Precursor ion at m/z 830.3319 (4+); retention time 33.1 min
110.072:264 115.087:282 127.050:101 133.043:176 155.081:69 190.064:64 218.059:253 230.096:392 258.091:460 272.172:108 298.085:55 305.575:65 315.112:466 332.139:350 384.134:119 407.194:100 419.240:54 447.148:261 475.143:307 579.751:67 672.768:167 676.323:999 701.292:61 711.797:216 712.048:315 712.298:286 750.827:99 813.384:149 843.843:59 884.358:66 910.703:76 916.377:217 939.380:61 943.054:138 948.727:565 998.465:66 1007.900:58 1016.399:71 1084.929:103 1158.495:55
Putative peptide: C(cam)GPC(cam)PPGYTGNGSHC(cam)TDVNEC(cam)NAHPC(cam)FPR [90%]
Modifications: carbamidomethylation on C1, carbamidomethylation on C4, carbamidomethylation on C15, carbamidomethylation on C21 and carbamidomethylation on C26
Formula: C134H196N44O46S5
Monoisotopic mass: 3317.2954 Da
Explained intensity: 68%
Cleavages seen: 13 of 28
Measured neutral mass: 3317.298 Da
Residues the ladder does not order: C1-G2, P6-D17, N22-A23, P25-C26, P28-R29
Matched peaks:
110.072 264 H immonium
115.087 282 unassigned
127.050 101 unassigned
133.043 176 a(1)
155.081 69 GP internal
190.064 64 a(2)
218.059 253 b(2)
230.096 392 PC(cam)-28 internal
258.091 460 PC(cam) internal
272.172 108 y(2)
298.085 55 unassigned
305.575 65 unassigned
315.112 466 b(3)
332.139 350 unassigned
384.134 119 unassigned
407.194 100 y(6)(2+)
419.240 54 y(3)
447.148 261 a(4)
475.143 307 b(4)
579.751 67 y(9)(2+)
672.768 167 unassigned
676.323 999 y(5)
701.292 61 y(11)(2+)
711.797 216 unassigned
712.048 315 unassigned
712.298 286 unassigned
750.827 99 y(12)(2+)
813.384 149 y(6)
843.843 59 unassigned
884.358 66 unassigned
910.703 76 unassigned
916.377 217 y(24)(3+)
939.380 61 unassigned
943.054 138 unassigned
948.727 565 y(25)(3+)
998.465 66 y(8)
1007.900 58 unassigned
1016.399 71 b(19)(2+)
1084.929 103 unassigned
1158.495 55 y(9)

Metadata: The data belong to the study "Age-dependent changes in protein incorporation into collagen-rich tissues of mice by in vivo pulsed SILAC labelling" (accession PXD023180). The specimen is from Mus musculus. Experimental condition: treatment: pulsed SILAC heavy lysine diet. Enzyme used for proteolysis: trypsin. Fragmentation was done with HCD.